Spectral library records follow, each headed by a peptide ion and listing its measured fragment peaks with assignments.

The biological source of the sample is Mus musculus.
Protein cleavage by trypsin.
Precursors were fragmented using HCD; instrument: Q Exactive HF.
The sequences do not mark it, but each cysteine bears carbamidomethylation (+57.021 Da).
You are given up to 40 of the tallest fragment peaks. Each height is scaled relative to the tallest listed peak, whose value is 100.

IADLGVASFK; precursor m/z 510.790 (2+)
110.072 20
120.081 36 imm(F)
129.102 39 y1-H2O
130.086 16 y1-NH3
136.076 85
147.113 37 y1
157.134 100 a2
159.077 11 AS internal
170.060 25
173.129 17
175.119 28
180.102 34
185.129 68 b2
197.129 10
199.181 14
201.124 28 DL-CO internal
218.060 14
221.092 38
229.118 13 DL internal
248.161 18
286.140 14 DLG internal
289.134 12
294.181 21 y2
300.155 66 b3
317.128 12
343.234 20
347.229 11
381.213 32 y3
452.251 38 y4
460.240 27
502.335 15
551.319 11 y5
573.370 38
608.340 62 y6
702.414 52
721.425 38 y7
801.484 13
836.451 78 y8
858.505 33
907.489 60 y9
How sure: very strong, 99%

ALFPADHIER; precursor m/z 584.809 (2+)
110.072 24 imm(H)
120.081 85 imm(F)
129.102 18
136.076 29
147.113 11
157.134 33 a2
173.129 12
175.119 21 y1
183.149 15
185.129 39 b2
191.085 14
199.181 39
201.124 31
219.080 72
225.099 16
226.119 10
227.175 13
233.165 11
244.166 12
254.150 16
267.134 10
290.154 12
318.148 100
401.186 11
419.216 82 y7++
472.235 26
485.761 11
492.749 28 y8++
554.305 30 y4
625.311 10
626.325 12
669.332 14 y5
733.326 11
740.368 20 y6
775.394 10
837.422 93 y7
942.545 13
943.458 15
984.491 17 y8
986.471 14
How sure: very strong, 99%

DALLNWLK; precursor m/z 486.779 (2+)
110.072 5
120.081 6
129.102 11 y1-H2O
130.086 14 y1-NH3
141.066 14
147.113 25 y1
157.134 7
159.076 100 a2
159.092 18 imm(W)
173.129 53
187.071 67 b2
199.180 22 LL-CO internal
201.123 20
227.175 9 LL internal
228.134 14 LN internal
246.124 6
254.150 6
260.197 25 y2
272.160 6 a3
272.176 5 WL-CO internal
273.135 7 NW-CO internal
300.155 20 b3
300.171 5 WL internal
301.130 14 NW internal
341.218 11 LLN internal
373.281 5
383.208 7
401.219 7
414.213 38 LNW internal
446.276 21 y3
474.329 11
499.303 9
527.298 12 LLNW internal
543.292 7 y4-NH3
560.319 54 y4
660.408 24
673.403 88 y5
698.370 6
773.492 20
786.487 47 y6
How sure: very strong, 99%